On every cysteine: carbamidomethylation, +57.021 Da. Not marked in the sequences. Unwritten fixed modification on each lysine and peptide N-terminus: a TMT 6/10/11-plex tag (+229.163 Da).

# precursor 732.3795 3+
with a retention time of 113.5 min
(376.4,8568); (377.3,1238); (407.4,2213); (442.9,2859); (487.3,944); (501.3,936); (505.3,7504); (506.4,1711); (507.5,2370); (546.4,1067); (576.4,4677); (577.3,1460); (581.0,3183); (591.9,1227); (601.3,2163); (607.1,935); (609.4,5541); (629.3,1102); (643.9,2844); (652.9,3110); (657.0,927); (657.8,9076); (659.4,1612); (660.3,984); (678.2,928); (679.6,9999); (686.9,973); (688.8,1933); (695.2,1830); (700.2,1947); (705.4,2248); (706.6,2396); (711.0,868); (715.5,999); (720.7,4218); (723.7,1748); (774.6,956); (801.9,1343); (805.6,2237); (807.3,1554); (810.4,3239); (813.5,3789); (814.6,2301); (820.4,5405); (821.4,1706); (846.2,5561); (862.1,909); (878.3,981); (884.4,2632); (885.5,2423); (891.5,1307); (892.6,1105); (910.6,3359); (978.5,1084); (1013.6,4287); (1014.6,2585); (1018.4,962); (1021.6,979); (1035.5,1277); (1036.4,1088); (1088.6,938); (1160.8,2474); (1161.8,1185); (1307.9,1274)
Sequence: N[+0.9840]GVQALAEFGSADEAEK
Estimated confidence: 90%
Formula: C89[13C]8H153N21[15N]2O34
Protein: Heterogeneous nuclear ribonucleoprotein L (PAPYR_4141, A0ABQ8UKL2)
Position in protein: 157-173
Measured neutral mass: 2194.117 Da
Fragment matches:
y1	376.4
y2	505.3
y3	576.4
y4	705.4
y5	820.4
y6	891.5
y7	978.5
y8	1035.5
y9^2	591.9
b3	501.3
b6	813.5
b7	884.4
b8	1013.6
b8^2	507.5
b9^2	581.0
b10^2	609.4
b11^2	652.9
b12^2	688.8
b14^2	810.4
b15^2	846.2
b16^2	910.6
b11-H2O^2	643.9
b12-H2O^2	679.6
a4	601.3
y1 iso1	377.3
y2 iso1	506.4
y3 iso1	577.3
b6 iso1	814.6
y5 iso1	821.4
b8 iso1	1014.6

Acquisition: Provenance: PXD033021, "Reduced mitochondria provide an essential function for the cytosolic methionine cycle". This one is from Paratrimastix pyriformis. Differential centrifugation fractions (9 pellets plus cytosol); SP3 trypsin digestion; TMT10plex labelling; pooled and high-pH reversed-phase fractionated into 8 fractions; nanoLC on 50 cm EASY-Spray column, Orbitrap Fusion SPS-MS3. The sample: material: cells; tmt channels: differential centrifugation subcellular fractions (LOPIT). The protein sample was treated with trypsin for digestion. Instrument: Orbitrap Fusion, CID. The fragment scans are low resolution (about ±0.5 m/z).